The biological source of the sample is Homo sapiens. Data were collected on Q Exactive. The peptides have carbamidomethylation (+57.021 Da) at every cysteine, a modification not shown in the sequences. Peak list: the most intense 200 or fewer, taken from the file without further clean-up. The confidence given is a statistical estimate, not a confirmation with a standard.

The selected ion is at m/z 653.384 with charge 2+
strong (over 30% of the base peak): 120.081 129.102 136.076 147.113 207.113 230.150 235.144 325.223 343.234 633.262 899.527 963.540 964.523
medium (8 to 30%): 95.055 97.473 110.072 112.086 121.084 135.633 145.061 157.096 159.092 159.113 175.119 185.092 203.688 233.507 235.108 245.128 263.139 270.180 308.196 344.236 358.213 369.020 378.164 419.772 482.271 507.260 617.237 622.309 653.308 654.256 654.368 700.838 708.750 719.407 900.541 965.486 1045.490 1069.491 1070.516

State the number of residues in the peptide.
A total of 11 residues.

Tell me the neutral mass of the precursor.
1304.753 Da, calculated as (m/z − 1.00728) × 2.

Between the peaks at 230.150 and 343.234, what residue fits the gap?
The distance between the peaks is 113.084, which fits the residue mass of leucine or isoleucine (L/I), 113.084.

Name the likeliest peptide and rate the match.
1. TKLPFIVVM(ox)NK (near certain)

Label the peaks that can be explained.
mz,ion
120.081,immonium F
121.084,immonium F isotope
129.102,y1-H2O
147.113,y1
230.150,b2
325.223,b3-H2O
343.234,b3
344.236,b3 isotope
358.213,LPF internal
482.271,y8^2
507.260,y4
719.407,y6
899.527,y8-CH4SO
900.541,y8-CH4SO isotope
963.540,y8

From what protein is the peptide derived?
GPN-loop GTPase 1 (GPN1, Q9HCN4), residues 180 to 190.

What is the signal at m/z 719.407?
Assignment for m/z 719.407: y6, i.e. the last 6 residues (IVVMNK), charge 1+.